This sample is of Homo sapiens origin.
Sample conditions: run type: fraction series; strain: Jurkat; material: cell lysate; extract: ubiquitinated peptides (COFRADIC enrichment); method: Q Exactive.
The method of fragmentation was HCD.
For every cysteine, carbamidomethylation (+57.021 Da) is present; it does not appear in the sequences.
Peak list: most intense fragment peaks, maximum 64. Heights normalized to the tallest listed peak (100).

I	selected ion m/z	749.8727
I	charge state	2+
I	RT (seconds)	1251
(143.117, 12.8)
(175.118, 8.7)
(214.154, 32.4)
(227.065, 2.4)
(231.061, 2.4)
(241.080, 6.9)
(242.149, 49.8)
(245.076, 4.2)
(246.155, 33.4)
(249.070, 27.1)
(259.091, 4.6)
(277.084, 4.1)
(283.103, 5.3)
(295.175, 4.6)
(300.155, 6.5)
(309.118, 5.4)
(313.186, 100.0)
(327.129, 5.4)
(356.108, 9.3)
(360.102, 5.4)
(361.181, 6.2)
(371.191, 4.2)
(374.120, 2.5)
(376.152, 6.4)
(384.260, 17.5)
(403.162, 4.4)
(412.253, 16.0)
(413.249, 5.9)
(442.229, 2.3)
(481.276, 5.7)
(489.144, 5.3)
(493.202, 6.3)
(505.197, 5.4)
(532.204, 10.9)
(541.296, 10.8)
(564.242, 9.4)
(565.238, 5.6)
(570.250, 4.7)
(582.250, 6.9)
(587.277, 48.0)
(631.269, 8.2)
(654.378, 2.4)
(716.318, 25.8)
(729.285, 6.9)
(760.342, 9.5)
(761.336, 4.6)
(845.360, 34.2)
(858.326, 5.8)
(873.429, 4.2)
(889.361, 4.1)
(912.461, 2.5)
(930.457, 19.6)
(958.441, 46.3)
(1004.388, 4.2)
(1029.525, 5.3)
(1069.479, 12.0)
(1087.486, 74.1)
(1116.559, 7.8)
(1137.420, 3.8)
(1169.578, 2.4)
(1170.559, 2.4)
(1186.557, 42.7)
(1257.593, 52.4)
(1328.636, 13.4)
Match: (+42.01)-KAAVELEEPEDAR (prob. 70%) or K(+42.01)AAVELEEPEDAR (prob. 30%)
From protein: Pre-mRNA-processing factor 6 (PRPF6, O94906)
Protein positions: 408-420
Species: Homo sapiens
Neutral mass: 1497.731 Da
Annotated peaks (first sequence): 143.12 [a1], 175.12 [y1], 214.15 [a2], 227.07 [internal ED-18], 241.08 [internal EE-18], 242.15 [b2], 245.08 [internal ED], 246.16 [y2], 259.09 [internal EE], 295.18 [b3-18], 300.16 [internal AVE], 313.19 [b3], 361.18 [y3], 371.19 [internal AAVE], 384.26 [a4], 412.25 [b4], 541.30 [b5], 570.25 [y5-17], 587.28 [y5], 654.38 [b6], 716.32 [y6], 845.36 [y7], 912.46 [b8], 958.44 [y8], 1069.48 [y9-18], 1087.49 [y9], 1186.56 [y10], 1257.59 [y11], 1328.64 [y12]